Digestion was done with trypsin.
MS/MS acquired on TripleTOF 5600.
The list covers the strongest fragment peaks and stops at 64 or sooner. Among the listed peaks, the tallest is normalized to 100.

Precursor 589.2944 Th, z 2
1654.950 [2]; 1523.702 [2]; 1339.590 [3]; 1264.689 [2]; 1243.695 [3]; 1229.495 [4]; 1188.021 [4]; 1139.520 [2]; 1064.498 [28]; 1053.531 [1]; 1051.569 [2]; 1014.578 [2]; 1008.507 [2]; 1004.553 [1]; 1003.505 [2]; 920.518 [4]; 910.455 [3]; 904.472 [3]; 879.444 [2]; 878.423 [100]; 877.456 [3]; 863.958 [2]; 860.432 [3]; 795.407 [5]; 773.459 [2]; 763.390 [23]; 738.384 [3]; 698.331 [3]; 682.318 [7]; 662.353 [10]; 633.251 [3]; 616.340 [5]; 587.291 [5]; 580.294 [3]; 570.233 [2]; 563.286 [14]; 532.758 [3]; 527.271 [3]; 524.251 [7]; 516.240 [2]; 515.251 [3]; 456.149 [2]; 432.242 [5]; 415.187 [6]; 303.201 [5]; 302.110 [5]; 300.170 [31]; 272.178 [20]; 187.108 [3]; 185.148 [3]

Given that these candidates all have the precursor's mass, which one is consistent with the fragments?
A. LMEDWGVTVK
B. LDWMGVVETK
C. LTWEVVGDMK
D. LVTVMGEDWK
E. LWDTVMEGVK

The answer is E.

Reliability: 99%
Fragment matches: 272.178: a2, 300.170: b2, 302.110: int(WD), 303.201: y3, 415.187: b3, 432.242: y4, 516.240: b4, 524.251: y9-NH3²⁺, 532.758: y9²⁺, 563.286: y5, 580.294: precursor-H2O²⁺, 662.353: y6, 763.390: y7, 860.432: y8-H2O, 878.423: y8, 1064.498: y9